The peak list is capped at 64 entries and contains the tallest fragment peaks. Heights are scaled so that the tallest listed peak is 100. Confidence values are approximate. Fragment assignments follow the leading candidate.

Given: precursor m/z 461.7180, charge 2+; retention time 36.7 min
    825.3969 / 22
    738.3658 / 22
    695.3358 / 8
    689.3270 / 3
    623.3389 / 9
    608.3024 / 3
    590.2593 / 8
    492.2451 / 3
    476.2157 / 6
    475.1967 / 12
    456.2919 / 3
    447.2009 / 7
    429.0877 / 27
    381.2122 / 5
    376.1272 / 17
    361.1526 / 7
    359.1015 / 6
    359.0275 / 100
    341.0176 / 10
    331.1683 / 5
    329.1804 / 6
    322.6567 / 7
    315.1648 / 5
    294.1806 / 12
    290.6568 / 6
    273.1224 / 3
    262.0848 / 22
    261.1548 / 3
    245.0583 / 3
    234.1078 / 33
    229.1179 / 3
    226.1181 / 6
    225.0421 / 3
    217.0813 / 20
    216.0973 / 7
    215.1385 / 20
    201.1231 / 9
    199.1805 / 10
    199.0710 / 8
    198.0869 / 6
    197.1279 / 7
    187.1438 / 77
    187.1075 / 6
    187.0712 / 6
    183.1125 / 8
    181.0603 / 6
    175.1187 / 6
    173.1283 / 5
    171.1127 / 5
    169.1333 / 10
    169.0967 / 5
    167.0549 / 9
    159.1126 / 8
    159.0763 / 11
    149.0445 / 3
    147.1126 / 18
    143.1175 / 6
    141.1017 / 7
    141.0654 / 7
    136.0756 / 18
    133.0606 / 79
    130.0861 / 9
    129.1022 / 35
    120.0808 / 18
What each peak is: {"133.0606": "y1", "187.1438": "a2", "197.1279": "b2-H2O", "215.1385": "b2", "216.0973": "y2-H2O", "217.0813": "y2-NH3", "234.1078": "y2", "315.1648": "y3-H2O", "329.1804": "b3", "361.1526": "internal-M[Oxidation]NV", "376.1272": "internal-NM[Oxidation]N", "475.1967": "internal-NM[Oxidation]NV", "476.2157": "b4", "590.2593": "b5", "689.3270": "b6"}
Peptide call: TLNM[Oxidation]NVTN [firm]
Elemental formula: C36H63N11O15S | Theoretical neutral mass: 921.4226 Da | Bonds covered: 6 of 7 | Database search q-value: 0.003 | Protein: Dolichyl-diphosphooligosaccharide--protein glycosyltransferase subunit 1 (OST1, P41543) | Location: 469-476 | Protein's organism: Saccharomyces cerevisiae | Neutral mass: 921.421 Da | Residues the ladder does not order: T1-L2

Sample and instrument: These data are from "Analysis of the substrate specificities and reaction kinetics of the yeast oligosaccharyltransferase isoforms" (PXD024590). The biological material was derived from Saccharomyces cerevisiae. Sample details: strain: BY4742 derivative; material: purified oligosaccharyltransferase complex; genotype: OST3 complex only (ost6 deletion, OST3 overexpression, OST4-1D4 tag); extract: tryptic peptides, EndoH deglycosylated. The digesting enzyme was trypsin. Fragmentation was carried out by HCD, with Q Exactive as the instrument.